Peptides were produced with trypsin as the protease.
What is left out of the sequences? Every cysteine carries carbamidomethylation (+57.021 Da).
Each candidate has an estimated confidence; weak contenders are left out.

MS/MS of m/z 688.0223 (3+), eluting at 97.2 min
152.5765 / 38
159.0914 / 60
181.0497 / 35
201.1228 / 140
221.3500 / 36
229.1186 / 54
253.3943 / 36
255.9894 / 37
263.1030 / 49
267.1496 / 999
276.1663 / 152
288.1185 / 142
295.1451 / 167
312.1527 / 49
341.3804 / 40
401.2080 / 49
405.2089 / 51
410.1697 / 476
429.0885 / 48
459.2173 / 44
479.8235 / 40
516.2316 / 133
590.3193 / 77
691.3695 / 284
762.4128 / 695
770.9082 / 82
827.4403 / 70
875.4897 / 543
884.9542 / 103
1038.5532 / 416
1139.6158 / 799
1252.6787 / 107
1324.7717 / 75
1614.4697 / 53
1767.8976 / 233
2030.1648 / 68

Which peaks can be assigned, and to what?
276.1663 → y2
405.2089 → y3
590.3193 → y5
691.3695 → y6
762.4128 → y7
875.4897 → y8
1038.5532 → y9
1139.6158 → y10
1252.6787 → y11
1767.8976 → y16
295.1451 → b2
410.1697 → b3
884.9542 → b16-H2O++
267.1496 → a2
201.1228 → int(DL-CO)
229.1186 → int(DL)
263.1030 → int(FD)
288.1185 → int(TDA)

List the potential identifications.
FFDLTDALTYLATGKETR
Confidence in the match: 99%

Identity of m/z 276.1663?
The peak at m/z 276.1663 comes from y2, that is, the last 2 residues (TR), charge 1+.

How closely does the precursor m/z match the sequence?
Error in ppm: +1.5 (calculated m/z 688.0212).

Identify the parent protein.
Ribitol kinase (SMACR_02408, A0A8S8ZFG8), residues 172 to 189.